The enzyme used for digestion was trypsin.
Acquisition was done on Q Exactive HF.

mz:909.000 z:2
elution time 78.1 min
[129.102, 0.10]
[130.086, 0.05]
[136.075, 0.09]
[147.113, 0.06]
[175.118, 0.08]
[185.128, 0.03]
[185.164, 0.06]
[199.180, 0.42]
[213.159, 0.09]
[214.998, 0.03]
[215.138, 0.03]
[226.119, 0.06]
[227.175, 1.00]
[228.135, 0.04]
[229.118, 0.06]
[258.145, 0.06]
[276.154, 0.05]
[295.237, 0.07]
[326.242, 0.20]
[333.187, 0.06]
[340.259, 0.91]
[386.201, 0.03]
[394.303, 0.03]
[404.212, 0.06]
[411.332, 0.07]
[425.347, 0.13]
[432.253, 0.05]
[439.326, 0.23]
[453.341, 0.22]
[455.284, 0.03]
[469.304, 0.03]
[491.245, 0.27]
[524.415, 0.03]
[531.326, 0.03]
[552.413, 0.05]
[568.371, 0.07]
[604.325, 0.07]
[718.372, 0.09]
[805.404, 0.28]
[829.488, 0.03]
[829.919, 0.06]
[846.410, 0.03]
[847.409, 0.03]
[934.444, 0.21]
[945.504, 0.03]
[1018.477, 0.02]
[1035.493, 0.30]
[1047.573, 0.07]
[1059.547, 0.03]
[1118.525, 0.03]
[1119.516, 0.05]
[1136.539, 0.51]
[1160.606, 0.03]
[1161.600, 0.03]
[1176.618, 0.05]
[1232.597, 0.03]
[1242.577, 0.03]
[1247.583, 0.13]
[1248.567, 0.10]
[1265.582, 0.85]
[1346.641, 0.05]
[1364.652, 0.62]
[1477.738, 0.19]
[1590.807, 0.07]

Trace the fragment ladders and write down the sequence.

In neutral form, the 2+ precursor at m/z 909.000 has a mass of 1815.985 Da.

y ions read from the C-terminal end; the starting point is water plus a proton (19.018):
y1 147.113: +128.095 = K
y2 276.154: +129.041 = E
y3 404.212: +128.058 = Q
y4 491.245: +87.033 = S
y5 604.325: +113.080 = L/I
y6 718.372: +114.047 = N
y7 805.404: +87.032 = S
y8 934.444: +129.040 = E
y9 1035.493: +101.049 = T
y10 1136.539: +101.046 = T
y11 1265.582: +129.043 = E
y12 1364.652: +99.070 = V
y13 1477.738: +113.086 = L/I
y14 1590.807: +113.069 = L/I
Step from the last y ion to MH+: 226.19 = a gap consistent with L/I + L/I

b series, reading in from the N-terminus, initial value a proton (1.007):
b2 227.175: +226.168 = a gap consistent with L/I + L/I
b3 340.259: +113.084 = L/I
b4 453.341: +113.082 = L/I
b5 552.413: +99.072 = V

Together the steps give [226.168 Da]LLVETTESNLSQEK, with each open stretch written as its mass. Mass does not tell L from I, so L stands for either.

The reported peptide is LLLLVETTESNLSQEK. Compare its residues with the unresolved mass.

The gap of 226.168 is LL, calculated 226.168.
The whole peptide comes to 1815.983 Da, against 1815.985 measured.

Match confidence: 0.99
Ion assignments: 147.113 y1 | 276.154 y2 | 404.212 y3 | 491.245 y4 | 604.325 y5 | 718.372 y6 | 805.404 y7 | 934.444 y8 | 1035.493 y9 | 1136.539 y10 | 1265.582 y11 | 1364.652 y12 | 1477.738 y13 | 1590.807 y14 | 227.175 b2 | 340.259 b3 | 453.341 b4 | 552.413 b5 | 129.102 y1-18 | 130.086 y1-17 | 258.145 y2-18 | 386.201 y3-18 | 1018.477 y9-17 | 1118.525 y10-18 | 1119.516 y10-17 | 1247.583 y11-18 | 1248.567 y11-17 | 1346.641 y12-18 | 199.180 a2 | 425.347 a4 | 524.415 a5 | 185.164 int. LV-28 | 213.159 int. LV | 228.135 int. NL | 229.118 int. VE | 326.242 int. LLV | 439.326 int. LLLV | 455.284 int. LLVE